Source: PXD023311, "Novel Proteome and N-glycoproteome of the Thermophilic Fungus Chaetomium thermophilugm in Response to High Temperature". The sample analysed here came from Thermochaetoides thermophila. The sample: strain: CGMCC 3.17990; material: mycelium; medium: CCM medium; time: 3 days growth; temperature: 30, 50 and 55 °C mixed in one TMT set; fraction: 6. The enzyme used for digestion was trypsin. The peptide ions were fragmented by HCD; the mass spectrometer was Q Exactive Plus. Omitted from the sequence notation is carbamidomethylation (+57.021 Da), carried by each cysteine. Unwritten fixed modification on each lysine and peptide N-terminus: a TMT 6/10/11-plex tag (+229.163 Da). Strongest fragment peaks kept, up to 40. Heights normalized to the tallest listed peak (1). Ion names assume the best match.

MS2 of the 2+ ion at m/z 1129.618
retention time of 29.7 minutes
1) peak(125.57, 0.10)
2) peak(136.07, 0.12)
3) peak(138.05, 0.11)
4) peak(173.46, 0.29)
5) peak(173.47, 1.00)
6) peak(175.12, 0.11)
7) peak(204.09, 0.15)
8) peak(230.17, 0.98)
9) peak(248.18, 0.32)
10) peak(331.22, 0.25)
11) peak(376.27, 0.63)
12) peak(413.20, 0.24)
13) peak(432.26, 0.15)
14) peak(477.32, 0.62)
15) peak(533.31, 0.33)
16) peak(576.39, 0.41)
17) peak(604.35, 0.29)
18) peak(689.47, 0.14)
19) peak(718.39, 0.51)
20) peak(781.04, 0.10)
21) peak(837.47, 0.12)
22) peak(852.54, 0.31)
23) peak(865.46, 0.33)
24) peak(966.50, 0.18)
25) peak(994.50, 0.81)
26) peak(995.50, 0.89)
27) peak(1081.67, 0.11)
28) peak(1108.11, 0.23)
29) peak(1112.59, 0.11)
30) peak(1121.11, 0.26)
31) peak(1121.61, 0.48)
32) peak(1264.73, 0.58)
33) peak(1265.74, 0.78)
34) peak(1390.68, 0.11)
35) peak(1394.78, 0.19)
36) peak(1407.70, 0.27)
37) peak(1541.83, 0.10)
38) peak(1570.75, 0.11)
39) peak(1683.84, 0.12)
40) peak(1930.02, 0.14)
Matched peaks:
  376.27 y1+
  477.32 y2+
  576.39 y3+
  689.47 y4+
  852.54 y5+
  1264.73 y9+
  331.22 b1+
  432.26 b2+
  533.31 b3+
  604.35 b4+
  718.39 b5+
  865.46 b6+
  994.50 b7+
  837.47 a6+
  966.50 a7+
  1121.11 p-NH3++
  413.20 internal PSLD
  136.07 Y immonium
  230.17 cleaved tag
  995.50 b7+ isotope
  1121.61 p-NH3++ isotope
  1265.74 y9+ isotope
Best hit: TTTANFEPSLDYIVTK - 99%
Calculated monoisotopic mass: 2257.2248 Da; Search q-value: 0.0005; Measured neutral mass: 2257.221 Da; Order taken from the database: P8-D11